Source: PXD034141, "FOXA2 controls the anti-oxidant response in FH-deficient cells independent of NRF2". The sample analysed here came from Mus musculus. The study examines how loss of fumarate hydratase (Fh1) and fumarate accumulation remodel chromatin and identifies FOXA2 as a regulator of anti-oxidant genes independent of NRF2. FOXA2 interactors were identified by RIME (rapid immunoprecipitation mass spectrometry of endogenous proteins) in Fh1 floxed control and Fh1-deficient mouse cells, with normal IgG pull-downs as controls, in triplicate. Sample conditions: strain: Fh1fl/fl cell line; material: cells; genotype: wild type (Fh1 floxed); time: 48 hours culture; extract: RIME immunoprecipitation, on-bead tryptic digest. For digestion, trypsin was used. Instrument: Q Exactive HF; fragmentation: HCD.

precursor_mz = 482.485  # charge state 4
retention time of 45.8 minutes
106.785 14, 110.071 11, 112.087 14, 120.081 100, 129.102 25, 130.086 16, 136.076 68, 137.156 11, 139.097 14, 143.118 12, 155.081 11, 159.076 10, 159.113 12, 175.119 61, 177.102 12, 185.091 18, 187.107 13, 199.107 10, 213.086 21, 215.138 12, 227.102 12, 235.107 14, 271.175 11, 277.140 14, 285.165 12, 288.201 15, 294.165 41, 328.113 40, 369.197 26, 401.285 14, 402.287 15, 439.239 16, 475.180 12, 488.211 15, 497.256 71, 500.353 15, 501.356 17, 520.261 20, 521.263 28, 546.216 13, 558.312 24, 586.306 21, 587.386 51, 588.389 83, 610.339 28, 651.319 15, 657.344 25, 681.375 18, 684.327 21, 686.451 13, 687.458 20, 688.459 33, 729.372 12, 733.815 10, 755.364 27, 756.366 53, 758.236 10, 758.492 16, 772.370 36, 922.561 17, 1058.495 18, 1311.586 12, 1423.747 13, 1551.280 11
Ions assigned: {"175.119": "y1 +R", "369.197": "y3 +GH", "497.256": "y5 +GA", "610.339": "y6 +L", "681.375": "y7 +A", "1058.495": "y10 +DDF", "285.165": "b3 +AGR", "439.239": "b5 +PG", "586.306": "b6 +F", "657.344": "b7 +A", "772.370": "b8 +D", "294.165": "y2-H2O", "558.312": "a6", "328.113": "DPD internal", "475.180": "PDDF internal", "488.211": "PGFAD internal", "546.216": "PDDFA internal", "110.071": "Imm-H", "112.087": "Imm-R-NH3", "120.081": "Imm-F"}
Matches:
- AGRPGFADPDDFALGAGHR 0.99
Molecular formula: C84H123N27O26 | Share of listed intensity explained: 41% | Bond coverage: 11 of 18 | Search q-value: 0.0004 | Source protein: Protein FAM83H (Fam83h, Q148V8) | Organism: Mus musculus | Neutral mass: 1925.911 Da